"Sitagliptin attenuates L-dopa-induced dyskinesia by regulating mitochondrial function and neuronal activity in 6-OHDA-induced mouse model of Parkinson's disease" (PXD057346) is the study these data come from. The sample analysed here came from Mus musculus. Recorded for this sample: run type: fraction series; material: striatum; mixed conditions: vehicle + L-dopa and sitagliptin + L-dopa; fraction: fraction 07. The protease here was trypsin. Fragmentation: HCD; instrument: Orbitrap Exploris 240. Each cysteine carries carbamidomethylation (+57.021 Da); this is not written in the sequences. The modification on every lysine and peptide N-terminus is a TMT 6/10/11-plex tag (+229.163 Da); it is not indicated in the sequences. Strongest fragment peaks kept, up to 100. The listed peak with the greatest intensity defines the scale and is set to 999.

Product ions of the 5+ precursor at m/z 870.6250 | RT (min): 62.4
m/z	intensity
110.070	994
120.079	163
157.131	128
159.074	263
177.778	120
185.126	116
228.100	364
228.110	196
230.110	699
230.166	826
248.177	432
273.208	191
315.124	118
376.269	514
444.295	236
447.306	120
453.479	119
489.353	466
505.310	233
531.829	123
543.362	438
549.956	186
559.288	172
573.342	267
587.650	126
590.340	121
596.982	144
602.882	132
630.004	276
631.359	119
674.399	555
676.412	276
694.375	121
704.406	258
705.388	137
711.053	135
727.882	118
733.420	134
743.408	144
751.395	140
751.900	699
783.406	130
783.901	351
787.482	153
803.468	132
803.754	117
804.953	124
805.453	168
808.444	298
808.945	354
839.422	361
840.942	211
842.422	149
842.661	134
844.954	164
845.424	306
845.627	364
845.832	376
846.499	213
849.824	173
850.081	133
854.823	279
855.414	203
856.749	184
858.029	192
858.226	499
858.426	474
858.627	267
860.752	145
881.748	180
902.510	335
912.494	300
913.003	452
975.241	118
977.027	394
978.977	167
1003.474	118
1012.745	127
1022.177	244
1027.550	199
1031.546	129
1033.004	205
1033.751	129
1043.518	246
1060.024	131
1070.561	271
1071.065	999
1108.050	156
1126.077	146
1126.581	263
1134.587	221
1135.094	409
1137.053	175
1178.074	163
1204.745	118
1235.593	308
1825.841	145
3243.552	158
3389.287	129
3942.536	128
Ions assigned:
y1 376.269
y2 505.310
y4 705.388
y5++ 531.829
y9++ 783.901
b2 444.295
b3 543.362
b4 674.399
b5 787.482
b6 902.510
b7 1031.546
b16++ 1043.518
b17++ 1108.050
y9-CH4SO++ 751.900
H immonium 110.070
intact tag 230.166
Ranked matches:
#1 TLVMLDEQGEQLDRVEEGM[+15.9949]NHINQDM[+15.9949]KEAEK (90%)
Molecular formula: C173[13C]12H305N46[15N]3O64S3
Error: -16.3 ppm
Matched intensity: 24%
Backbone bonds with an ion: 13 of 30
Organism: Mus musculus
Order not fixed by the main ion series: T1-L2, Q8-E16, G18-I22, N23-M26, E28-A29